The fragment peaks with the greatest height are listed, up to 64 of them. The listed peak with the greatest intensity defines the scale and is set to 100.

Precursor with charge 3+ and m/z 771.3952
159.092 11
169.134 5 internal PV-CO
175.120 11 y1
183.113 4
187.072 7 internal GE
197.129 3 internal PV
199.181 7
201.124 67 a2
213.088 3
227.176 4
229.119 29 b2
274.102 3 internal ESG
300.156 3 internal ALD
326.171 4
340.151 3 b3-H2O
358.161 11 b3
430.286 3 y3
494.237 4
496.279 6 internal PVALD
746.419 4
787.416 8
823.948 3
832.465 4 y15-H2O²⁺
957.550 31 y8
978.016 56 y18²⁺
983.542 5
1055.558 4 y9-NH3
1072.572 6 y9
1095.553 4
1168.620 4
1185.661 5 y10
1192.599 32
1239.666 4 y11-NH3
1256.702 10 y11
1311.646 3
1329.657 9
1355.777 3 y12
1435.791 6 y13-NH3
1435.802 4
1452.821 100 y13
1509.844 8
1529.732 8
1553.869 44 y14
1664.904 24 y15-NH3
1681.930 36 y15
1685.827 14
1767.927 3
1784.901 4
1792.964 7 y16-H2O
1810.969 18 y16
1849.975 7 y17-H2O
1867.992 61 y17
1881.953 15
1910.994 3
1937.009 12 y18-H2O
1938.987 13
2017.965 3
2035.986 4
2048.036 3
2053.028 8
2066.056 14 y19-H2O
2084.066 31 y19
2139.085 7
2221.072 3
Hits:
1. DLESGEQTPVALDAVVEEVRR: 99%
Mods: none
Elemental formula: C97H162N28O37
Calculated monoisotopic mass: 2311.1656 Da
Precursor mass error: -0.8 ppm
Bonds covered: 14 of 20
Protein's organism: Streptomyces rimosus
Measured neutral mass: 2311.164 Da
Order not shown by the fragments: D1-L2, A14-E18, V19-R20

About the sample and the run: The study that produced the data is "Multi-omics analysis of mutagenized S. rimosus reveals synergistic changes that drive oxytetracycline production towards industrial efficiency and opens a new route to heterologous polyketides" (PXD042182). This sample is of Streptomyces rimosus subsp. rimosus origin. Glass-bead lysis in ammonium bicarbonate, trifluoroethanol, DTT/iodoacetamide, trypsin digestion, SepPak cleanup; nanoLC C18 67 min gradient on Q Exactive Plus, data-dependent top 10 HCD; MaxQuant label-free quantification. The sample: material: cells. Cleaved with trypsin. Fragment m/z values are singly charged equivalents where a charge could be assigned, and as recorded otherwise.